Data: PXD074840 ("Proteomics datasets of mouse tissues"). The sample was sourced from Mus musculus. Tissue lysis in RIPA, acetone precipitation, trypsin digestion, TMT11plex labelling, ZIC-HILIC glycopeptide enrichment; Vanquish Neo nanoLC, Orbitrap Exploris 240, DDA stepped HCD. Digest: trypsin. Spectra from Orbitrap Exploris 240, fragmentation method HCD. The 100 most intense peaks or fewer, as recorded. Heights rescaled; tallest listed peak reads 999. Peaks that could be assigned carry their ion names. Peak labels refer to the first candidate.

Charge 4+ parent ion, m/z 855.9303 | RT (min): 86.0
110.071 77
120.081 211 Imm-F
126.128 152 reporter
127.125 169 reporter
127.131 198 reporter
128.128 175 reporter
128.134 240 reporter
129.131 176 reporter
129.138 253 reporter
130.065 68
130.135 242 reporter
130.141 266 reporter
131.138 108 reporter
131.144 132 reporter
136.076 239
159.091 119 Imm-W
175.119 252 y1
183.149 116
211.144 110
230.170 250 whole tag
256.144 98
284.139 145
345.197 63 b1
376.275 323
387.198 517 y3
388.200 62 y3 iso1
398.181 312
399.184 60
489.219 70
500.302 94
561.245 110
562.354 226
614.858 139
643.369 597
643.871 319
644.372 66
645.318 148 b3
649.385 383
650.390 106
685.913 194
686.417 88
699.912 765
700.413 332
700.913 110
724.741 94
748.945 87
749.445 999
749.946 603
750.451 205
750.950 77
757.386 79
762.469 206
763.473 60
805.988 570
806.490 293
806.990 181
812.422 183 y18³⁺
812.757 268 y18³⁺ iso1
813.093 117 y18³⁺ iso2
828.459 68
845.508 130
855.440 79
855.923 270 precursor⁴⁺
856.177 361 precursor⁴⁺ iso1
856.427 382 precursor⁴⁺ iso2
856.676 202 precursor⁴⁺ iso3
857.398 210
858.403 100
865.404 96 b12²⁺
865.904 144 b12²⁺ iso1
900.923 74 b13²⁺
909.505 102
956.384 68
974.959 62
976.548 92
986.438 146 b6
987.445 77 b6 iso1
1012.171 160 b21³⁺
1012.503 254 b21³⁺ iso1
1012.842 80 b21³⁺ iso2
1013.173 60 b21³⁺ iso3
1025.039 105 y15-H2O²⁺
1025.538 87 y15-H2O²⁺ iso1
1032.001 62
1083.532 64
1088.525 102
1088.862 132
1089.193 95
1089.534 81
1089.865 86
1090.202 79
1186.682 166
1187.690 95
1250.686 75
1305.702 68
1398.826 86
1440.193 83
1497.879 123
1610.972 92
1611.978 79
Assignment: [TMT6plex]-DWNPDEPRDFIDAFLIEMQK[TMT6plex]DPDR (confidence 0.90)
PTMs: a TMT 6/10/11-plex tag on the N-terminus and a TMT 6/10/11-plex tag on K20 | Formula: C147[13C]8H232N36[15N]2O47S | Theoretical neutral mass: 3419.6862 Da | Share of listed intensity explained: 38% | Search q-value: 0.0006 | Protein match: Cytochrome P450 2J5 (Cyp2j5, O54749) | Species: Mus musculus | Order not fixed by the main ion series: W2-N3, P4-E6, P7-D12, F14-D21, P22-D23
Likely co-fragmented peptide: [TMT6plex]-K[TMT6plex]EPVGVC[Carbamidomethyl]GIVIPWNYPLMM[Oxidation]LSWK[TMT6plex], 4+, precursor 855.98. Ions: 376.275 [y1] | 562.354 [y2] | 649.385 [y3] | 762.469 [y4] | 909.505 [y5] | 1250.686 [y8] | 1497.879 [b10] | 1610.972 [b11]